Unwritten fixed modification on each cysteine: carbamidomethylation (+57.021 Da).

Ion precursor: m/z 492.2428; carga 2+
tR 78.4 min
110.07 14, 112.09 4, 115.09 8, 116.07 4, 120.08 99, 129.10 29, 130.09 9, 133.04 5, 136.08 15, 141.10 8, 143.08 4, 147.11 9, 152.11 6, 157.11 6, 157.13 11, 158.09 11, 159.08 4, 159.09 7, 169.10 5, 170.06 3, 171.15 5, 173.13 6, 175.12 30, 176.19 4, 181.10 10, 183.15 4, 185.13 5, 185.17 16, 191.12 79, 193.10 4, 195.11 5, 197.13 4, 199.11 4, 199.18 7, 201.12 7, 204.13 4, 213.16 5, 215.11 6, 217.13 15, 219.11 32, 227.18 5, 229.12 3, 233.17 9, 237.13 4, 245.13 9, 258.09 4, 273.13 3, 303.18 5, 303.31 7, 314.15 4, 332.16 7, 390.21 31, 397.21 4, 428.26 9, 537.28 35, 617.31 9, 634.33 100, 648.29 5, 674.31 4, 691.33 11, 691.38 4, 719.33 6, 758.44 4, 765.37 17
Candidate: AFMPFSAGR [0.99]
Modifications: none | Calculated monoisotopic mass: 982.4695 Da | Precursor error: +1.6 ppm | Explained intensity: 62% | Observed mass: 982.471 Da
Annotated peaks:
* 112.09 = immonium R-NH3
* 120.08 = immonium F
* 157.11 = y1-H2O
* 158.09 = y1-NH3
* 159.08 = int(SA)
* 175.12 = y1
* 191.12 = a2
* 215.11 = y2-NH3
* 217.13 = int(PF-CO)
* 219.11 = b2
* 245.13 = int(PF)
* 303.18 = y3
* 314.15 = int(PFS-H2O)
* 332.16 = int(PFS)
* 390.21 = y4
* 537.28 = y5
* 617.31 = y6-NH3
* 634.33 = y6
* 765.37 = y7

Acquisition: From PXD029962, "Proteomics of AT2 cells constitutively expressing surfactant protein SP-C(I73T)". Taxon: Mus musculus. Recorded for this sample: strain: C57BL/6J; material: isolated lung alveolar type 2 cells; genotype: Sftpc I73T knock-in with Emc3 deletion in AT2 cells (I73T/CreERT;Emc3 flox/flox). Digestion was done with trypsin. The measurements used Q Exactive HF as the mass spectrometer and HCD for fragmentation.